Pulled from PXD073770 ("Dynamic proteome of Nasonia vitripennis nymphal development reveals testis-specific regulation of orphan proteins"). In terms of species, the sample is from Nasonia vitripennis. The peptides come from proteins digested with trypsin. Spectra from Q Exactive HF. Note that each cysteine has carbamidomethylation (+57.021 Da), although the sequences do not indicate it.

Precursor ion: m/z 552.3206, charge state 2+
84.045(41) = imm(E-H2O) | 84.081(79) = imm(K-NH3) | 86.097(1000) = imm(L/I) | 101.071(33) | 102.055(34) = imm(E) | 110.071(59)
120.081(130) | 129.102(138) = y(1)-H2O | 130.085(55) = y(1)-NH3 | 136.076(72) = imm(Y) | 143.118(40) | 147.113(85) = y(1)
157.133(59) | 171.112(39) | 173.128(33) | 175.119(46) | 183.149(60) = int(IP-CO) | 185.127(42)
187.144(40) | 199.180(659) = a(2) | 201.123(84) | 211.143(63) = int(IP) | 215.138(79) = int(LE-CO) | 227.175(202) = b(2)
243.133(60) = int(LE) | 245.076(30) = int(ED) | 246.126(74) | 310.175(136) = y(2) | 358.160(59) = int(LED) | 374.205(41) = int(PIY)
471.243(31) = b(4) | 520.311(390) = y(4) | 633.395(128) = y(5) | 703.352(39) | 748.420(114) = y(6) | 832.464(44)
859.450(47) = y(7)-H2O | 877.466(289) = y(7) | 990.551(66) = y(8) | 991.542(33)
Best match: LLEDIPIYK - almost certain
Chemical formula: C53H86N10O15; Calculated monoisotopic mass: 1102.6274 Da; Share of listed intensity explained: 83%; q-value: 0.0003; Protein match: PCI domain-containing protein (100115111, A0A7M7G9N7)